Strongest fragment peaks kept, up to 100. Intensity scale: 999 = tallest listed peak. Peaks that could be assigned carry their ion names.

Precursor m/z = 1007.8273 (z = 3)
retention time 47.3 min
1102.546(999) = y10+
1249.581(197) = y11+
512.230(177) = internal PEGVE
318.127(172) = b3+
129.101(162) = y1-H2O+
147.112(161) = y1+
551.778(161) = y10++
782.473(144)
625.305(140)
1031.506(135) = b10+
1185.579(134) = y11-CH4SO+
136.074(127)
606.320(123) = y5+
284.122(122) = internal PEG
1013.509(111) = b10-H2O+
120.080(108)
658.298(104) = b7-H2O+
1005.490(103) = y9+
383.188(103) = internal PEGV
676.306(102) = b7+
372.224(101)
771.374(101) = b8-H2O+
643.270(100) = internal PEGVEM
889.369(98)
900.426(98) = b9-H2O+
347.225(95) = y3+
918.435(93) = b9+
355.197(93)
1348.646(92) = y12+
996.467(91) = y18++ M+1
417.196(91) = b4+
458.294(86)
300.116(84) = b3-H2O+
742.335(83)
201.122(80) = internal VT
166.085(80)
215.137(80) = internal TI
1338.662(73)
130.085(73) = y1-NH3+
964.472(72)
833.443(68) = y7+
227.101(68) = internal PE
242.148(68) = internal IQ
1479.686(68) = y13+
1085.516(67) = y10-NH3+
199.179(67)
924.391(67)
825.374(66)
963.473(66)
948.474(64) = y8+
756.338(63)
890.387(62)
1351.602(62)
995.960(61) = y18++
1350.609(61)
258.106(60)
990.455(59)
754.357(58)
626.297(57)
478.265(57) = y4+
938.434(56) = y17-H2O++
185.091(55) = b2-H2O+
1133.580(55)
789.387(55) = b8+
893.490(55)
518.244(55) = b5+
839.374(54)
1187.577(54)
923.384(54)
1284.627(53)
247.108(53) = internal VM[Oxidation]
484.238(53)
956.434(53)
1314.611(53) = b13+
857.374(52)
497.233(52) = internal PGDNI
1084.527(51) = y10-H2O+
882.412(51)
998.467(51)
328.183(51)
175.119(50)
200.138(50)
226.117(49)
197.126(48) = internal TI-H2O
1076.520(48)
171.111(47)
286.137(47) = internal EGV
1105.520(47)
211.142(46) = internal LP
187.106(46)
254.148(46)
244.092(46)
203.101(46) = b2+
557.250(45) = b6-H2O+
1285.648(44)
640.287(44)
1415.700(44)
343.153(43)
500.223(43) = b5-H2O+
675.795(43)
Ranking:
1) TTDVTGTIELPEGVEMVM[Oxidation]PGDNIQMTVK: highly likely
Mods: oxidation on M18; Elemental formula: C127H213N31O47S3; Calculated monoisotopic mass: 3020.4392 Da; Precursor mass error: +6.9 ppm; Measured neutral mass: 3020.460 Da; Stretches of unproven order: G6-T7, P11-G13, V14-E15, N22-I23, T26-V27

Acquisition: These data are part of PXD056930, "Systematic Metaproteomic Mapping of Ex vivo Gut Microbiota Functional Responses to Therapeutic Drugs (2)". Conditions of this sample: organism: human gut metagenome; material: feces (ex vivo cultured gut microbiota). The proteins had been digested by trypsin. Run on Orbitrap Exploris 480, fragmented with HCD.